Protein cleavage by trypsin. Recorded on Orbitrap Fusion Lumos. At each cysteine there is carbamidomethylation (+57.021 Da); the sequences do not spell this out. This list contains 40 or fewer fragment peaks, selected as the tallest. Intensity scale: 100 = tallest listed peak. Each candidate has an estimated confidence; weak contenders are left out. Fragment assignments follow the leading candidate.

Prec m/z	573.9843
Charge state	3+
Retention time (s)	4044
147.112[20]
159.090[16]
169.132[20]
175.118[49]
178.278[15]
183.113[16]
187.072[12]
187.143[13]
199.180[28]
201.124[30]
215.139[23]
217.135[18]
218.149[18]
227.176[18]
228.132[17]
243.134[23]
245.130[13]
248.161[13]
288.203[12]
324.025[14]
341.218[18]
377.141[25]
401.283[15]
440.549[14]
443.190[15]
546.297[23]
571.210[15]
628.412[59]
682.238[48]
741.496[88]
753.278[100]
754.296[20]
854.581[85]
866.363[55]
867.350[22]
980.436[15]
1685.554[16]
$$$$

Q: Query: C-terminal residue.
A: Arginine, R.

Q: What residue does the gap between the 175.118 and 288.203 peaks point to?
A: Gap: 113.085 | Match: leucine or isoleucine (L/I) | Residue mass: 113.084

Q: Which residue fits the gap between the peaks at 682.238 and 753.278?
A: Here the gap is 71.040, a match for alanine (A) with its residue mass of 71.037.

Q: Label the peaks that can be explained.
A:
y1 +R 175.118
y2 +L 288.203
y3 +L 401.283
y5 +NL 628.412
y6 +L 741.496
y7 +L 854.581
b6 682.238
b7 +A 753.278
b7^2+ 377.141
b8 +I 866.363
int EG 187.072
int IL-CO 199.180
int IL 227.176
int LN 228.132
int LLN 341.218

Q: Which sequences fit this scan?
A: HDDEGQAILLNLLLR
Probability correct: 99%

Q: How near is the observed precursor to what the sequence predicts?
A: The expected m/z is 573.9845, making the error -0.3 ppm.

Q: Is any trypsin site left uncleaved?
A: Zero.